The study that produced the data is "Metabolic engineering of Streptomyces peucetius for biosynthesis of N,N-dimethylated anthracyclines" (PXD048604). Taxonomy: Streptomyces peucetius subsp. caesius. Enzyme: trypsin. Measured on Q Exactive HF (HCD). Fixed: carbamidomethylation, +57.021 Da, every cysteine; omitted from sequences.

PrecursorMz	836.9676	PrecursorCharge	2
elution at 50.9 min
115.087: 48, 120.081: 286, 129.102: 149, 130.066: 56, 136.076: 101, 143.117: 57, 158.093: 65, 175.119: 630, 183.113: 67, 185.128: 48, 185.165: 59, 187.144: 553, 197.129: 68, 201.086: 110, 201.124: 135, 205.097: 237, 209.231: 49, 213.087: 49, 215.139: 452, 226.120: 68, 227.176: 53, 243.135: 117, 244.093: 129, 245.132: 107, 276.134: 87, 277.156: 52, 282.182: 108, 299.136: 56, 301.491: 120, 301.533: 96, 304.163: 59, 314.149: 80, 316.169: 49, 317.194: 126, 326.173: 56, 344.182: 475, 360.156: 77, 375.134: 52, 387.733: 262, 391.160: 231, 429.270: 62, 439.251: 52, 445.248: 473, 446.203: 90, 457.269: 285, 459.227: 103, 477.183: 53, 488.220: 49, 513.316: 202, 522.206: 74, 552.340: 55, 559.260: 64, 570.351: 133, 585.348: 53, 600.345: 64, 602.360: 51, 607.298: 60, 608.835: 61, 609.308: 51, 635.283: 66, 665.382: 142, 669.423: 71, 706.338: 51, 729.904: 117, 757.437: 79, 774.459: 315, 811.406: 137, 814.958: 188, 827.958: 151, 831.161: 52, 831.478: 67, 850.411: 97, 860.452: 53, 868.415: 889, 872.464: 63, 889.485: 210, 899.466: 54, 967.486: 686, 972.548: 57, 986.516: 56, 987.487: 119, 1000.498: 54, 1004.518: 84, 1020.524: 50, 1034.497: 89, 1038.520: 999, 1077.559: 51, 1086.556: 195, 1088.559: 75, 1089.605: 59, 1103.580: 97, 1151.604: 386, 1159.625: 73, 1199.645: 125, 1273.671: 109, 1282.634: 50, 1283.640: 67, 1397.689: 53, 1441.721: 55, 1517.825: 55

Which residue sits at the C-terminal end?
R, that is, arginine.

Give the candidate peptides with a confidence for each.
TIELLVDDATLASRR
Certainty: near certain
Alternatives: none

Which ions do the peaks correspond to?
158.093 y1-NH3; 175.119 y1; 187.144 a2; 197.129 b2-H2O; 215.139 b2; 326.173 b3-H2O; 344.182 b3; 387.733 y7 2+; 429.270 a4; 439.251 b4-H2O; 445.248 y8 2+; 457.269 b4; 552.340 b5-H2O; 570.351 b5; 585.348 y5-NH3; 608.835 y11 2+; 665.382 y12 2+; 669.423 b6; 729.904 y13 2+; 757.437 y7-NH3; 774.459 y7; 827.958 p-H2O 2+; 872.464 y8-NH3; 889.485 y8; 899.466 b8; 986.516 y9-H2O; 987.487 y9-NH3; 1004.518 y9; 1086.556 y10-NH3; 1103.580 y10; 1199.645 y11-NH3
Likely also present: FGADMLAVGTTYEAAR, charge 2, m/z 836.91; its peaks: 205.097 b2; 276.134 b3; 317.194 y3; 391.160 b4; 522.206 b5; 635.283 b6; 868.415 y8; 967.486 y9; 1038.520 y10; 1151.604 y11